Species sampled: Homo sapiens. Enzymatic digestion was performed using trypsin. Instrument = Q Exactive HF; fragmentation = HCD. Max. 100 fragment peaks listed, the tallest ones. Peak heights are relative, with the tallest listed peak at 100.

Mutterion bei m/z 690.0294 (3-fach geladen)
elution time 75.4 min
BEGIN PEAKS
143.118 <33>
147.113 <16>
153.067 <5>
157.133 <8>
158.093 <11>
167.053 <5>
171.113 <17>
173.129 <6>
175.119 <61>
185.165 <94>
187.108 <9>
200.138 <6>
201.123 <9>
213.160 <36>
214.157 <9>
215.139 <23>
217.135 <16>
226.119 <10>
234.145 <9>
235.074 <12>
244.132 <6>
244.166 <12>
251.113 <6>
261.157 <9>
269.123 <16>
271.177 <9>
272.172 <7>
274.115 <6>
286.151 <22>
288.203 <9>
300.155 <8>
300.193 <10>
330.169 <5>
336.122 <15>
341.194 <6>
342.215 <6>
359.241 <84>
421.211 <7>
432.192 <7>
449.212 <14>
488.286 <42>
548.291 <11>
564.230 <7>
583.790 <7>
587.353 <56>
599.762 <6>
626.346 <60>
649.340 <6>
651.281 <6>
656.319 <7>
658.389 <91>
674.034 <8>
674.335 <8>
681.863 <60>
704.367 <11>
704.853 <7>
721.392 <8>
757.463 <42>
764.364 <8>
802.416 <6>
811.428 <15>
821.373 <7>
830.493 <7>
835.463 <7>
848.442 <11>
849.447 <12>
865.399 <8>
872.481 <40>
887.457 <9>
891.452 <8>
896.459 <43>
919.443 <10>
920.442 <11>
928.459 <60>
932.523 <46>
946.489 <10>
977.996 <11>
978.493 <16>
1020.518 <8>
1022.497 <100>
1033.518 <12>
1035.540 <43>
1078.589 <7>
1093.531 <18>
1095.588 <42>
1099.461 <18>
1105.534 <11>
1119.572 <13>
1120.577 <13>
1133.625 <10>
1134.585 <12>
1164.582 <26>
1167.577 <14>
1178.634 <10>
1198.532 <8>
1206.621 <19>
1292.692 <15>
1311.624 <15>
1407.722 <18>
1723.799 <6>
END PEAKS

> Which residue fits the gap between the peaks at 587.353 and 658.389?
For a gap of 71.036, the match is alanine (A), with residue mass 71.037.

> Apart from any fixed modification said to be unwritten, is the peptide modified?
Yes. Reportable: oxidation on M4.

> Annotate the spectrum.
y1 +R: 175.119
y2 +I: 288.203
y3 +A: 359.241
y4 +E: 488.286
y5 +V: 587.353
y6 +A: 658.389
y7 +V: 757.463
y8 +D: 872.481
y9 +Y: 1035.540
y10 +E: 1164.582
y11 +K: 1292.692
y12 +D: 1407.722
y12++: 704.367
y14++ +TL: 811.428
y16++ +SM[+15.9949]: 928.459
y17++ +V: 977.996
b2 +IV: 213.160
b3 +S: 300.193
b9: 1033.518
b11 +YD: 1311.624
b11++: 656.319
y1-NH3: 158.093
y2-NH3: 271.177
y3-NH3: 342.215
y14-H2O++: 802.416
y16-CH4SO++: 896.459
y16-H2O++: 919.443
b8-NH3: 887.457
a2: 185.165
int(VA-CO): 143.118
int(VA): 171.113
int(VS): 187.108
int(TL): 215.139
int(SM[+15.9949]): 235.074
int(DK): 244.132
int(AVE): 300.155
int(TLD): 330.169
int(SM[+15.9949]T): 336.122
int(KEY): 421.211
y17++ isotope: 978.493

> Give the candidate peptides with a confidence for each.
IVSM[+15.9949]TLDKEYDVAVEAIR, 99%

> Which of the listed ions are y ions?
y1, y2, y3, y4, y5, y6, y7, y8, y9, y10, y11, y12, y14, y16 and y17.

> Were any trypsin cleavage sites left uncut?
Total missed: 1 (after K8).